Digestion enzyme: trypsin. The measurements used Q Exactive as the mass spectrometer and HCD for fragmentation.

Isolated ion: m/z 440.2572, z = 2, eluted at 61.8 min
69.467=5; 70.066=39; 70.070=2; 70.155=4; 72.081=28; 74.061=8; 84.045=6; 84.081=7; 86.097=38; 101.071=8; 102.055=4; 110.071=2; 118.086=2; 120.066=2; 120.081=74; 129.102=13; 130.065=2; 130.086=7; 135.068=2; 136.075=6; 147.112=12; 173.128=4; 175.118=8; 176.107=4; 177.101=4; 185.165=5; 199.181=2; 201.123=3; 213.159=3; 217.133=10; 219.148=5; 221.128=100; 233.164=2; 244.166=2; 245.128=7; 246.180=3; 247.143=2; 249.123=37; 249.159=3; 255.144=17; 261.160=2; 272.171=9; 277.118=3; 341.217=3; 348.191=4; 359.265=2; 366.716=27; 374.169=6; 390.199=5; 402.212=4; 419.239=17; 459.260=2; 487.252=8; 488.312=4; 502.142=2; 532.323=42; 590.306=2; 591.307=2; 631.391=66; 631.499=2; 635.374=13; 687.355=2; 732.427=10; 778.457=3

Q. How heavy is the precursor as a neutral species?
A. A neutral mass of 878.500 Da follows from (m/z − 1.00728) × 2.

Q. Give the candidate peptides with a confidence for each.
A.
#1 TFVLFPR	0.99

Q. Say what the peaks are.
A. y1 at 175.118, y2 at 272.171, y3 at 419.239, y4 at 532.323, y5 at 631.391, y6 at 778.457, b2 at 249.123, b3 at 348.191, y2-NH3 at 255.144, y3-NH3 at 402.212, a1 at 74.061, a2 at 221.128, int VL-CO at 185.165, int VL at 213.159, int FP-CO at 217.133, int FV-CO at 219.148, int LF-CO at 233.164, int FP at 245.128, int FV at 247.143, int LF at 261.160, imm(P) at 70.066, imm(V) at 72.081, imm(L/I) at 86.097, imm(F) at 120.081

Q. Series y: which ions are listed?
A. y1, y2, y3, y4, y5 and y6.

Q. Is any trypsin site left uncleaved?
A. No.

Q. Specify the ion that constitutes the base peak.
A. The peak at m/z 221.128 is a2: the first 2 residues (TF), charge 1+, minus CO.